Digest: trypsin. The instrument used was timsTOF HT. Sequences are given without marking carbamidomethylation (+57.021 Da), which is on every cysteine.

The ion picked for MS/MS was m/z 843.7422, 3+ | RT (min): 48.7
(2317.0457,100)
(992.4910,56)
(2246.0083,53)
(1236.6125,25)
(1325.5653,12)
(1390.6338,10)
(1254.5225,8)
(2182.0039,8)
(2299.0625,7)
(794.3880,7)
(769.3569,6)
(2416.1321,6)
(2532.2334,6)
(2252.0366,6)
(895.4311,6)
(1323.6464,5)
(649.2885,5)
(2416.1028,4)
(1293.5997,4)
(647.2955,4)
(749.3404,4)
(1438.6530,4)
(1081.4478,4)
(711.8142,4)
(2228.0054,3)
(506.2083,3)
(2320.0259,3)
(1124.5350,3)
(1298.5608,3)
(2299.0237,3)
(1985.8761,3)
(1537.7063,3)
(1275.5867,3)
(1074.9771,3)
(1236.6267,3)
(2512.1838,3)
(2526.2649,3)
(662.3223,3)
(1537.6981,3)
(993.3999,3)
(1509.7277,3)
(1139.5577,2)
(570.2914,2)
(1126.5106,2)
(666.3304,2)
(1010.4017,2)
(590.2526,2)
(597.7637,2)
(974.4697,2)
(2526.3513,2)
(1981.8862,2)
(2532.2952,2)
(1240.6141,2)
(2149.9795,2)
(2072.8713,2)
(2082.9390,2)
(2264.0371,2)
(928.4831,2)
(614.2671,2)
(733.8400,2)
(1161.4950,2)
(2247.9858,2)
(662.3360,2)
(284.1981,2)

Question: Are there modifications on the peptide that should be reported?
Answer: Yes. What should be reported: oxidation on M19.

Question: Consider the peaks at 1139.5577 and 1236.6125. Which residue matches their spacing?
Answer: Observed 97.0548, residue mass 97.0528, matched to proline (P).

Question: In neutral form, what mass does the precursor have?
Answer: From (m/z − 1.00728) × 3 we get 2528.205 Da.

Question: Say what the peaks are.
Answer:
- 666.3304: y(5)
- 794.3880: y(6)
- 895.4311: y(7)
- 992.4910: y(8)
- 1139.5577: y(9)
- 570.2914: y(9)^2
- 1236.6125: y(10)
- 1323.6464: y(11)
- 662.3223: y(11)^2
- 1985.8761: y(16)
- 1074.9771: y(17)^2
- 2246.0083: y(18)
- 749.3404: y(18)^3
- 2317.0457: y(19)
- 2416.1028: y(20)
- 284.1981: b(3)
- 1293.5997: b(11)
- 647.2955: b(11)^2
- 1390.6338: b(12)
- 1537.7063: b(13)
- 769.3569: b(13)^2
- 974.4697: y(8)-H2O
- 2182.0039: y(18)-CH4SO
- 2228.0054: y(18)-H2O
- 2299.0237: y(19)-H2O
- 1275.5867: b(11)-H2O

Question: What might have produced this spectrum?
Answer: IVAPYTTHCYSPFPTQCLM[Oxidation]VK
P(correct): 99%